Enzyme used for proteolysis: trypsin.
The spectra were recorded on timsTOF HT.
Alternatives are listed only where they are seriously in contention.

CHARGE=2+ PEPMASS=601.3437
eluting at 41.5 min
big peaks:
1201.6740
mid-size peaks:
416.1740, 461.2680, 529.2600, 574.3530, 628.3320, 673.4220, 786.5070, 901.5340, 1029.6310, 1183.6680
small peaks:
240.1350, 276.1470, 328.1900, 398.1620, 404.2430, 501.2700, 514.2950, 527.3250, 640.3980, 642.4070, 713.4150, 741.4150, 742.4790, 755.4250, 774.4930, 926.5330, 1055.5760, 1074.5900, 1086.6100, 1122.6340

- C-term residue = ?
  Lysine, written K.

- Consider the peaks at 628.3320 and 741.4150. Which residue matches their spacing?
  The separation is 113.0830, consistent with leucine or isoleucine (L/I) at residue mass 113.0841.

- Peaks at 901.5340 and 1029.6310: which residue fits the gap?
  A gap of 128.0970 fits lysine (K), residue mass 128.0950.

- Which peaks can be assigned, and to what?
    404.24 y3 +KEK
  461.27 y4 +G
  574.35 y5 +I
  673.42 y6 +V
  786.51 y7 +I
  901.53 y8 +D
  1029.63 y9 +K
  416.17 b4
  529.26 b5 +I
  628.33 b6 +V
  741.42 b7 +I
  926.53 b9 +GK
  1055.58 b10 +E
  398.16 b4-H2O
  713.42 a7
  1201.67 precursor

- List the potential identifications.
  GDKDIVIGKEK
Assignment confidence: almost certain, 99%
Alternatives: none close

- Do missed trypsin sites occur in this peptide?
  2 skipped, after K3 and K9.

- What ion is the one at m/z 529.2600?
  The identity of the m/z 529.2600 peak is b5: the first 5 residues (GDKDI), charge 1+.

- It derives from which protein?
  Fibrinogen alpha chain (A0A8D1JIP8), residues 503 to 513 (other genes whose proteins hold it: 15).